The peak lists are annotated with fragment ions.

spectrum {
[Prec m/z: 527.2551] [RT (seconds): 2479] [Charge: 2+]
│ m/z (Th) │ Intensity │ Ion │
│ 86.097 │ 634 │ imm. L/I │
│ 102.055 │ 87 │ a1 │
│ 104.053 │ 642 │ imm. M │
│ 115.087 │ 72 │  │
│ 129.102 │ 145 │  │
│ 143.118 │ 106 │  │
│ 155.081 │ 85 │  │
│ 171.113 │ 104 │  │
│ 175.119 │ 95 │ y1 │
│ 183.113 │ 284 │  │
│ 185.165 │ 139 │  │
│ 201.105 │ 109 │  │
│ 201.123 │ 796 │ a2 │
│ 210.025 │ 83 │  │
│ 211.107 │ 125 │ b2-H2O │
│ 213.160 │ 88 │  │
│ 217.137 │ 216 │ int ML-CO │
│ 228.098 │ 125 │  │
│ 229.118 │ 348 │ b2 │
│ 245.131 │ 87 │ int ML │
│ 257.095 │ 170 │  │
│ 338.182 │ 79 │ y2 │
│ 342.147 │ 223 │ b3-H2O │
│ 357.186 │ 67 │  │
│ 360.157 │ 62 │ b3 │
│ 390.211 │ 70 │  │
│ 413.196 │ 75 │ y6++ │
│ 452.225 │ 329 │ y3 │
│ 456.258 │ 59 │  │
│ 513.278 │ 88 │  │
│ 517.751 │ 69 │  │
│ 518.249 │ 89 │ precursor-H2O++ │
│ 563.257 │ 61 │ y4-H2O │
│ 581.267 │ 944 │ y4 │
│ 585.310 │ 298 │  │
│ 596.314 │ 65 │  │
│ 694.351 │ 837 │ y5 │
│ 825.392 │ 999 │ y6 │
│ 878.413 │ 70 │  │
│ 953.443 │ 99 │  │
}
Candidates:
1. EVMLENYR (confidence 0.99)
Theoretical neutral mass: 1052.4961 Da
Matched intensity: 74%
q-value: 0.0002

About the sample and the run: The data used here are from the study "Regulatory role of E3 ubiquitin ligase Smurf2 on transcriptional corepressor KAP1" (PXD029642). Sample organism: Homo sapiens. Sample conditions: strain: HEK293T; material: cells; genotype: FLAG-KAP1 overexpression. Proteolysis: trypsin. Instrument: Q Exactive; fragmentation: HCD.